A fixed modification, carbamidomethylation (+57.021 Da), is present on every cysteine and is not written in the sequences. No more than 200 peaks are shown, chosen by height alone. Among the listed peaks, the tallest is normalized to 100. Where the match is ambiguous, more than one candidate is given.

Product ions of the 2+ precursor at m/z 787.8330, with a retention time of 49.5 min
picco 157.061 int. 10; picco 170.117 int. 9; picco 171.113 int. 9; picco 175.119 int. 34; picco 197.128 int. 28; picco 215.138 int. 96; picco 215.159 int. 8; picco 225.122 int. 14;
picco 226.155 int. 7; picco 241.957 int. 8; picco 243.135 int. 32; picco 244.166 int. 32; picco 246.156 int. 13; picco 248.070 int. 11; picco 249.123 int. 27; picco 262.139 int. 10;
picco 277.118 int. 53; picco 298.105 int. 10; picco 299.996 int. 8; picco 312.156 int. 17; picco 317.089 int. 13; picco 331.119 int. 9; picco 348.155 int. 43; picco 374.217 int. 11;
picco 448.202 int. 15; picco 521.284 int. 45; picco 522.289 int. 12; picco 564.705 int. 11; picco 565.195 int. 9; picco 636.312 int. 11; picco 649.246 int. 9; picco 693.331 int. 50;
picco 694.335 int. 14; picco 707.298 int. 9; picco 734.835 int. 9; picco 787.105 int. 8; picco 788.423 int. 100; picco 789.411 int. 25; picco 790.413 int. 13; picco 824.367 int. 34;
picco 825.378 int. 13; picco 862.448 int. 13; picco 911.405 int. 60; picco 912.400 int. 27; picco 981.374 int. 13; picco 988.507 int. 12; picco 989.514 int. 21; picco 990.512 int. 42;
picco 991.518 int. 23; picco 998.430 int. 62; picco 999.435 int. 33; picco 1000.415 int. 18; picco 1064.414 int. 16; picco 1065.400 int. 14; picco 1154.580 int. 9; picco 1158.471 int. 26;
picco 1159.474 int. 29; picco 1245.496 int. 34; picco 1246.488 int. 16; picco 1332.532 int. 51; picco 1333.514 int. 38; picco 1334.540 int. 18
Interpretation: EISSCSSMGDFQAR (0.99)
Modified residues: only the fixed ones | Explained intensity: 48% | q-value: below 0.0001 | Source protein: Serine--tRNA ligase (serS, Q1LQJ5) | Organism: Cupriavidus metallidurans | Observed mass: 1573.651 Da | Residues whose order the peaks leave open: E1-I2
Peaks accounted for: 215.138 a2; 998.430 y9; 911.405 y8; 1332.532 y12; 693.331 y6; 521.284 y4; 175.119 y1; 824.367 y7; 1245.496 y11; 999.435 y9 iso1; 243.135 b2; 1159.474 y10 iso1; 1158.471 y10; 312.156 b3-H2O; 694.335 y6 iso1; 225.122 b2-H2O; 825.378 y7 iso1; 246.156 y2; 522.289 y4 iso1; 374.217 y3; 636.312 y5; 248.070 int. SC

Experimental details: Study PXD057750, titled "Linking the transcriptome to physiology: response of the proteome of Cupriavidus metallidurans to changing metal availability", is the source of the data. The sample comes from Cupriavidus metallidurans CH34. Recorded for this sample: medium: Tris-buffered mineral salt medium with sodium gluconate. Enzyme: trypsin. Spectra from Orbitrap Exploris 480, fragmentation method HCD.